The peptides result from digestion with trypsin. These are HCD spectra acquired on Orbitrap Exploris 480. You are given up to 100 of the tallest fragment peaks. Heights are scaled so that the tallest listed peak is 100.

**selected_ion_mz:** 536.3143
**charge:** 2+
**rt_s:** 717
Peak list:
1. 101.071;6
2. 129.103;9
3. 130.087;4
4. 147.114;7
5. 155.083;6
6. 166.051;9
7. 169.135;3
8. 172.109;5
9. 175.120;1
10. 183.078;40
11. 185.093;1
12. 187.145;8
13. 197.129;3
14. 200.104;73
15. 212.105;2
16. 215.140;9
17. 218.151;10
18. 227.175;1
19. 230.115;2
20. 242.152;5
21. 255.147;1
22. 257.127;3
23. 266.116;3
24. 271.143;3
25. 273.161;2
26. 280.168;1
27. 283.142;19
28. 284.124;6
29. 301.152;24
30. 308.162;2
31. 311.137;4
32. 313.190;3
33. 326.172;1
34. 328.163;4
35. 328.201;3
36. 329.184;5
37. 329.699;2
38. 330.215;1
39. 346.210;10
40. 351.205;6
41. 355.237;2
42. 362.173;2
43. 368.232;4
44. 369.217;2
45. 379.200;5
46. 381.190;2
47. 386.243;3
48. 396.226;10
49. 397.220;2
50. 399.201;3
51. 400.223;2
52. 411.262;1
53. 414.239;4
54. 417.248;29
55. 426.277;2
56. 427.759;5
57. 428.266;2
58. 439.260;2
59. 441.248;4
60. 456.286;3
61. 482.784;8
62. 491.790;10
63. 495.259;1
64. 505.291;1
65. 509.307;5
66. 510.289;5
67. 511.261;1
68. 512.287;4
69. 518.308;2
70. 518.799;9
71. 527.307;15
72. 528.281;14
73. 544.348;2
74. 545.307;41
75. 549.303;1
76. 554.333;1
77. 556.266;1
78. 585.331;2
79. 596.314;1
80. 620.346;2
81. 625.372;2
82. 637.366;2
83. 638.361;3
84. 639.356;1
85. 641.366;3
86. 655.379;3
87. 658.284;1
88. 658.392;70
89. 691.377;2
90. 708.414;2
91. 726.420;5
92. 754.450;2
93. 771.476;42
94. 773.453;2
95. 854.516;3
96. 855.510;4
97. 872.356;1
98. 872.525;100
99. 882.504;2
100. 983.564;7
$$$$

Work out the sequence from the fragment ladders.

The precursor at m/z 536.3143, charge 2+, has a neutral mass of 1070.614 Da.

y series, read from the C-terminus, starting from water plus a proton (19.018):
y1 147.114: +128.096 = K
y2 218.151: +71.037 = A
y3 346.210: +128.059 = Q
y4 417.248: +71.038 = A
y5 545.307: +128.059 = Q
y6 658.392: +113.085 = L/I
y7 771.476: +113.084 = L/I
y8 872.525: +101.049 = T
Step from the final y ion to the whole peptide (MH+): 199.10 = a gap (could be A + Q, in either order)

b series (read from the N-terminus; start 1.007, a proton):
b2 200.104: +199.097 = a gap (could be A + Q, in either order)
b3 301.152: +101.048 = T
b4 414.239: +113.087 = L/I
b6 655.379: +241.140 = a gap (could be L/I + Q, in either order)
b7 726.420: +71.041 = A
Spacing between the final b ion and MH+ minus water: 327.19 = a gap (residues unknown)

Putting the steps together: {199.097}TLLQAQAK. This is not a full sequence. L is written for L/I.

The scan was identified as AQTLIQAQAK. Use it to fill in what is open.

AQ accounts for the 199.097 gap (calc. 199.096).
The peptide's calculated mass is 1070.608 Da.

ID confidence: 99%
Labelled peaks:
101.071 immonium Q
129.103 y1-H2O+
130.087 y1-NH3+
147.114 y1+
172.109 a2+
183.078 b2-NH3+
187.145 int. TL-CO
197.129 int. TL-H2O
200.104 b2+
212.105 int. QT-H2O
215.140 int. TL
218.151 y2+
227.175 int. LI
230.115 int. QT
242.152 int. IQ
271.143 int. AQA
283.142 b3-H2O+
284.124 b3-NH3+
301.152 b3+
313.190 int. IQA
328.163 int. QAQ
328.201 y3-H2O+
329.184 y3-NH3+
329.699 y6++
346.210 y3+
355.237 int. LIQ
386.243 y7++
396.226 b4-H2O+
399.201 int. QAQA
400.223 y4-NH3+
414.239 b4+
417.248 y4+
427.759 y8-H2O++
441.248 int. IQAQ
456.286 int. QTLI
491.790 y9-H2O++
509.307 b5-H2O+
527.307 precursor-H2O++
528.281 y5-NH3+
545.307 y5+
637.366 b6-H2O+
641.366 y6-NH3+
655.379 b6+
658.392 y6+
708.414 b7-H2O+
726.420 b7+
754.450 y7-NH3+
771.476 y7+
854.516 y8-H2O+
872.525 y8+
983.564 y9-NH3+